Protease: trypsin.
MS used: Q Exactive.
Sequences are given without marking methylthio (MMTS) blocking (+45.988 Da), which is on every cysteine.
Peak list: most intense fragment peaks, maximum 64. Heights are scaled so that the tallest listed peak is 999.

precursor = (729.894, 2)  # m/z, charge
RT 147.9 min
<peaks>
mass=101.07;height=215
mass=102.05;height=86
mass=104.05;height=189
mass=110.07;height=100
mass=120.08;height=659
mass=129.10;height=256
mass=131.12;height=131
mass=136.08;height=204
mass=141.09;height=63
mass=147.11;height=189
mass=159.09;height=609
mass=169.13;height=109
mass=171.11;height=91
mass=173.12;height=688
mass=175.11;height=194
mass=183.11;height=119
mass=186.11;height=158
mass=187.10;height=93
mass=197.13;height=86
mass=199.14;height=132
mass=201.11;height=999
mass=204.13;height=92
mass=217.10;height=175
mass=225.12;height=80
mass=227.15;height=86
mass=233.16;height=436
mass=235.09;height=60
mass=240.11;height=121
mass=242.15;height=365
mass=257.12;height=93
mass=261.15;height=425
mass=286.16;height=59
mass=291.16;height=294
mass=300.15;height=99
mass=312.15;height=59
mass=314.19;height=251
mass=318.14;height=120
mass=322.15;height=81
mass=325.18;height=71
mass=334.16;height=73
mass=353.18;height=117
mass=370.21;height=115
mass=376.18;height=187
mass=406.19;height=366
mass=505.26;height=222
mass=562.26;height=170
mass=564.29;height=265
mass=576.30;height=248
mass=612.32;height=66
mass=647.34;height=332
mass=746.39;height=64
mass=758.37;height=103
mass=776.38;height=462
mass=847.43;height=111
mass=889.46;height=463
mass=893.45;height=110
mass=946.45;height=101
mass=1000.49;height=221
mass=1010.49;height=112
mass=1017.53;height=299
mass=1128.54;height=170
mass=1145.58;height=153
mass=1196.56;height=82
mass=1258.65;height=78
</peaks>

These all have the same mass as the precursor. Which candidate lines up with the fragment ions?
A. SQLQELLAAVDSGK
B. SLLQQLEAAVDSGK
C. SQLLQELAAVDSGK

Answer: B

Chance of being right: 99%
Labelled peaks:
y9: 889.46
y8: 776.38
y4: 406.19
internal-AAV: 242.15
y7: 647.34
y10: 1017.53
y3: 291.16
y11-H2O²⁺: 564.29
y6: 576.30
y5: 505.26
y10-NH3: 1000.49
imm. Q: 101.07
y1: 147.11
y11-NH3: 1128.54
y11: 1145.58
internal-LQQ: 370.21
y8-H2O: 758.37
y2: 204.13
y12: 1258.65